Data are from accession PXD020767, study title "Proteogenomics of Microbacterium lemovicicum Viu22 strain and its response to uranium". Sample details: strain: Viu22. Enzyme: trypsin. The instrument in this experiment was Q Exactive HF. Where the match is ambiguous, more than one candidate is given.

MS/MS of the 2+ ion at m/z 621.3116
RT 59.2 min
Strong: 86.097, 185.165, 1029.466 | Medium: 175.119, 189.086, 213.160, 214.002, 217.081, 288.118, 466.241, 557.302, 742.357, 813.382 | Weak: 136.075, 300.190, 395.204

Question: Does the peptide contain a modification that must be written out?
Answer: No, none to report.

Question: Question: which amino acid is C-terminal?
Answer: Arginine, R.

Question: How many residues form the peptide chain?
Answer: Length: 11 residues.

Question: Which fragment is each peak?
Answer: {"y1 +R": 175.119, "y3 +GY": 395.204, "y4 +A": 466.241, "y6 +FE": 742.357, "y7 +A": 813.382, "y9 +SE": 1029.466, "b2 +LV": 213.160, "b3 +S": 300.190, "a2": 185.165, "SE-CO internal": 189.086, "SE internal": 217.081, "SEA internal": 288.118, "L/I immonium": 86.097, "Y immonium": 136.075}

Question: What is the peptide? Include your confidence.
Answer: LVSEAFEAGYR
Estimated probability: 99%

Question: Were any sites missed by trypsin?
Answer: Count: 0.

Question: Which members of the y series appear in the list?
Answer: y1, y3, y4, y6, y7 and y9.

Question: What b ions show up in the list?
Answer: b2 and b3.